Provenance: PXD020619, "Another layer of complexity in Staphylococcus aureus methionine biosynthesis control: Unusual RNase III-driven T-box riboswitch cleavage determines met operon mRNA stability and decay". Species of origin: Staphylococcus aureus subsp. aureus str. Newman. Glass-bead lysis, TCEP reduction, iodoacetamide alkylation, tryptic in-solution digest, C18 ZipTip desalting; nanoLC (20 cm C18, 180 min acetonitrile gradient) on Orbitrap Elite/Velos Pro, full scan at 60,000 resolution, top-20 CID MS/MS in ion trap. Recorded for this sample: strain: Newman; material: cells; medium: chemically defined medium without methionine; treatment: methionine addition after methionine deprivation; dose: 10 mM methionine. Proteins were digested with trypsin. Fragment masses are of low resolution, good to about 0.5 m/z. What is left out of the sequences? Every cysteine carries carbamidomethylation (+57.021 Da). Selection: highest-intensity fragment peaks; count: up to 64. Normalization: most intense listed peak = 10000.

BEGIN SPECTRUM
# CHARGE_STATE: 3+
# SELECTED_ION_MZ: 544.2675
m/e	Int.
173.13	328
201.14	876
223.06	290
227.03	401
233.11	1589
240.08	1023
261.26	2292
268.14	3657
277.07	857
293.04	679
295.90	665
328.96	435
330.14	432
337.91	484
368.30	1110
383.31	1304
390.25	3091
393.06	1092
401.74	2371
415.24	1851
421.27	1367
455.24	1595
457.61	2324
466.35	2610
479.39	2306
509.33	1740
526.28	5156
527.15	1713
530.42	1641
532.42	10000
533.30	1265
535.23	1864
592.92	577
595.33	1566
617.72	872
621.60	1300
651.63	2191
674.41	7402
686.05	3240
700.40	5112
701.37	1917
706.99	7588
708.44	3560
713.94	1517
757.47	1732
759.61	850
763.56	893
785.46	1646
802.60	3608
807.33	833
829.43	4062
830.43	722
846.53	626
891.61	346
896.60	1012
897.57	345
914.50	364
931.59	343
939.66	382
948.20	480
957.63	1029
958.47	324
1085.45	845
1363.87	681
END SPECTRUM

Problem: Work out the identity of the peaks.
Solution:
| m/z | ion |
|---|---|
| 268.14 | y2 |
| 383.31 | y3 |
| 674.41 | y5 |
| 337.91 | y5^2+ |
| 802.60 | y6 |
| 401.74 | y6^2+ |
| 931.59 | y7 |
| 466.35 | y7^2+ |
| 621.60 | y9^2+ |
| 686.05 | y10^2+ |
| 759.61 | y11^2+ |
| 261.26 | b2 |
| 390.25 | b3 |
| 700.40 | b5 |
| 829.43 | b6 |
| 415.24 | b6^2+ |
| 957.63 | b7 |
| 479.39 | b7^2+ |
| 1085.45 | b8 |
| 785.46 | y6-NH3 |
| 914.50 | y7-NH3 |
| 509.33 | a4 |
| 701.37 | b5 iso1 |
| 830.43 | b6 iso1 |
| 958.47 | b7 iso1 |

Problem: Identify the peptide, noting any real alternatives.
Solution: LFEFYEQQYDIK(+8) (confidence 99%)

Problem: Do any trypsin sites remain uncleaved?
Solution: No missed cleavages.